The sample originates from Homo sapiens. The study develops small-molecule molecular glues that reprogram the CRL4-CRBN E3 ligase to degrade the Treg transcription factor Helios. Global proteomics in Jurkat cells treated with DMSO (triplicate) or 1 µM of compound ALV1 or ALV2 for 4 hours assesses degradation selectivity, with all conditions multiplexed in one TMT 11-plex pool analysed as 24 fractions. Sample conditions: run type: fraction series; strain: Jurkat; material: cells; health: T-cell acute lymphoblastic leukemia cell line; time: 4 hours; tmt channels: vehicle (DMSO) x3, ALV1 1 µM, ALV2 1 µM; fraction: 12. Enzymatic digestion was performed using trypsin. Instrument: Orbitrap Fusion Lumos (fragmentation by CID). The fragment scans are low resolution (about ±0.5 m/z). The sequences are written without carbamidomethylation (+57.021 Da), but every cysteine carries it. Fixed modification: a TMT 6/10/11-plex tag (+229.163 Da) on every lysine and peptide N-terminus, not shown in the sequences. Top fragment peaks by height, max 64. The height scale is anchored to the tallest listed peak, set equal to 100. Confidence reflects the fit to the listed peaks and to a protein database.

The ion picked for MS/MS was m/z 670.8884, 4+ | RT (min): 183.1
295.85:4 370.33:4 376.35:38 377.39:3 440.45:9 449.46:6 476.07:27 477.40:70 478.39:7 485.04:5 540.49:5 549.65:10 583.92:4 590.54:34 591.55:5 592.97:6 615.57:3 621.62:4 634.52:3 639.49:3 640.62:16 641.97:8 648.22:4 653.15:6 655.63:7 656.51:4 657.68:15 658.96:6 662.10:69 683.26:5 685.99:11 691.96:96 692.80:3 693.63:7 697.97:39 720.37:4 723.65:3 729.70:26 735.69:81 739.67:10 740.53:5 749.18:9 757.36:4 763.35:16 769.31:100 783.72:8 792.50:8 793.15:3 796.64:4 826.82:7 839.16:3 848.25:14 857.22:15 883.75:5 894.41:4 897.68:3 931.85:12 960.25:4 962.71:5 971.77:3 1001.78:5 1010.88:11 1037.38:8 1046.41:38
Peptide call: ILAIVGTAESNSEHPLGTAITK (99%)
Monoisotopic mass: 2679.5213 Da | Precursor mass error: +1.2 ppm | Share of listed intensity explained: 45% | Cleavages seen: 14 of 21 | Stretches of unproven order: I1-I4, S10-N11, E13-L16
Explained peaks: y3^2 = 295.85, y1 = 376.35, y1 13C = 377.39, y2 = 477.40, y2 13C = 478.39, b9^2 = 549.65, y3 = 590.54, y3 13C = 591.55, b4 = 640.62, y11^2 = 691.96, b12^2 = 693.63, b5 = 739.67, b5 13C = 740.53, y12^2 or b13-H2O^2 = 749.18, y13-H2O^2 = 783.72, y13^2 = 792.50, b6 = 796.64, y14-H2O^2 = 848.25, y14^2 = 857.22, b7 = 897.68, b16^2 = 931.85, b17^2 = 960.25, y17^2 = 971.77, b18^2 = 1010.88, b19^2 = 1046.41